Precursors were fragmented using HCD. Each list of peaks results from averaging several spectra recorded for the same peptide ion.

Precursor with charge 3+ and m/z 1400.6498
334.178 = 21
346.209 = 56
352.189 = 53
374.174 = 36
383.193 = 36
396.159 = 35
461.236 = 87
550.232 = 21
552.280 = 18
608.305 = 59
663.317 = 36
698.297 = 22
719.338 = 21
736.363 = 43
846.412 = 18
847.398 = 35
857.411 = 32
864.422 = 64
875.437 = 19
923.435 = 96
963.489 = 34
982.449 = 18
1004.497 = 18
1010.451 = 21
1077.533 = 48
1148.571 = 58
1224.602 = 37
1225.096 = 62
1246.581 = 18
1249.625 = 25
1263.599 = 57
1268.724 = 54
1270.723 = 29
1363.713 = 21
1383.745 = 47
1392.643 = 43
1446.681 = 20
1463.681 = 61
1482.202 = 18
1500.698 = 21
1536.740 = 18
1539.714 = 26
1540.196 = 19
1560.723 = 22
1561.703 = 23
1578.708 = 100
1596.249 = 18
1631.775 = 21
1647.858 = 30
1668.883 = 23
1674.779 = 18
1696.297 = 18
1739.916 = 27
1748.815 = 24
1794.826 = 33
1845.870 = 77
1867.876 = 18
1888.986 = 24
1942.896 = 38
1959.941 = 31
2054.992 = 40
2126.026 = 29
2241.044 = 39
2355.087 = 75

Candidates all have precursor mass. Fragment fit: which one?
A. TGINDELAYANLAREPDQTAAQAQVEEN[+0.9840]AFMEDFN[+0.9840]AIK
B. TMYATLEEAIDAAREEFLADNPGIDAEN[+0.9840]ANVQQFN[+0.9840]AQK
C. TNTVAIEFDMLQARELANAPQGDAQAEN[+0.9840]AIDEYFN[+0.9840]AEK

B, peptide TMYATLEEAIDAAREEFLADNPGIDAEN[+0.9840]ANVQQFN[+0.9840]AQK. The b and y ions that match come to 1 for A, 23 for B and 2 for C.

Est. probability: 0.95
Annotated peaks:
346.21: y3
383.19: PGID internal
396.16: b3
461.24: y4
550.23: b5-H2O
608.31: y5
663.32: b6-H2O
719.34: y6-NH3
736.36: y6
847.40: y7-NH3
864.42: y7
923.44: y17 2+
963.49: y8
982.45: a9
1010.45: b9
1077.53: y9
1148.57: y10
1246.58: y11-NH3
1263.60: y11
1392.64: y12
1463.68: y13
1536.74: b14
1578.71: y14
1674.78: y15-NH3
1748.82: y16
1794.83: b16
1845.87: y17
1942.90: y18-NH3
2054.99: b18
2126.03: b19
2241.04: b20
2355.09: b21